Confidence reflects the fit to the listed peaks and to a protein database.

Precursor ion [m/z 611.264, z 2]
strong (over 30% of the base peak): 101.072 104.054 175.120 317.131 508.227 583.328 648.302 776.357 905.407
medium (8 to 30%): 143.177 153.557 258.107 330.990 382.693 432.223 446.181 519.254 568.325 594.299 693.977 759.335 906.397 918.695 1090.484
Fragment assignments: Imm-Q (101.07), Imm-M (104.05), y1 (175.12), b3 (317.13), y3 (432.22), b4 (446.18), y8-18^2 (508.23), y4 (519.25), y5 (648.30), y6-17 (759.34), y6 (776.36), y7 (905.41), y9 (1090.48)
Putative IDs:
  MGQEQESEQR: 99%
Modifications: none
Chemical formula: C46H76N16O21S
Monoisotopic mass: 1220.5092 Da
Matched intensity: 68%
Bond coverage: 7 of 9
Observed mass: 1220.513 Da
Order not shown by the fragments: G2-Q3, E8-Q9

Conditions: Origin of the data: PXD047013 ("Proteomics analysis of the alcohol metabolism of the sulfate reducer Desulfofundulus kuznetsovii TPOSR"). Source organism: Desulfofundulus sp. TPOSR. Sample conditions: strain: TPOSR (DSM 110707); genome: GCF_011393055.1; material: cells; time: mid-exponential phase. Protein cleavage by trypsin. The instrument was Orbitrap Exploris 480, and the fragmentation method was HCD.